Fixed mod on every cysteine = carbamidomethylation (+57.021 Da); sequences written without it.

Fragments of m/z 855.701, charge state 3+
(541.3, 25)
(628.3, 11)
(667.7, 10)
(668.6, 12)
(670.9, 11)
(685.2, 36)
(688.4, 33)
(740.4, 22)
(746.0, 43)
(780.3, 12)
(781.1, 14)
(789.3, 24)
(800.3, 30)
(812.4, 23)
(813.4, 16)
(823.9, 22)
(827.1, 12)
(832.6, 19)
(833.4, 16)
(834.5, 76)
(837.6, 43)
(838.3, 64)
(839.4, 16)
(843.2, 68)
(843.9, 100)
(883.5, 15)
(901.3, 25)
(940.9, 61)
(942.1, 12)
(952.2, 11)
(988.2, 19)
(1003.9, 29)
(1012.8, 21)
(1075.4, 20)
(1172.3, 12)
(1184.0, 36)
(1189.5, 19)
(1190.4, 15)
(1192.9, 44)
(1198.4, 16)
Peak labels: b18^2+ at 940.9; b23^2+ at 1192.9; b14^2+ at 746.0; y6 at 685.2; b23-H2O^2+ at 1184.0; b13^2+ at 688.4; y7 at 800.3; b20-H2O^2+ at 1003.9; y4 at 541.3; y8 at 901.3; b15^2+ at 789.3; b16-H2O^2+ at 823.9; b20^2+ at 1012.8; y10 at 1075.4; y9 at 988.2; b12 at 1189.5; b16^2+ at 832.6; b17^2+ at 883.5; y11-H2O or b12-NH3 at 1172.3; b15-H2O^2+ at 780.3; y5 at 628.3
Rank 1: NGAGLHSASSCFWDSSTDGSCTVR[+6.0201] - probable, 90%
Modified residues: a heavy SILAC label on R24; Elemental formula: C97[13C]6H155N33O40S2; Theoretical neutral mass: 2564.0752 Da; Explained intensity: 50%; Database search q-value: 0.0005; Measured neutral mass: 2564.081 Da; Stretches of unproven order: N1-F12, C21-V23

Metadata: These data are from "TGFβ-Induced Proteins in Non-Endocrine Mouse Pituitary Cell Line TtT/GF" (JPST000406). Organism: Mus musculus. Experimental condition: strain: TtT/GF; material: cultured cells; silac mix: vehicle (light) and SB431542 TGFβ receptor I inhibitor (heavy); fraction: fraction 7. Proteins were proteolysed with trypsin. The measurements were made on LTQ Orbitrap. Expect fragment mass errors of up to 0.5 m/z.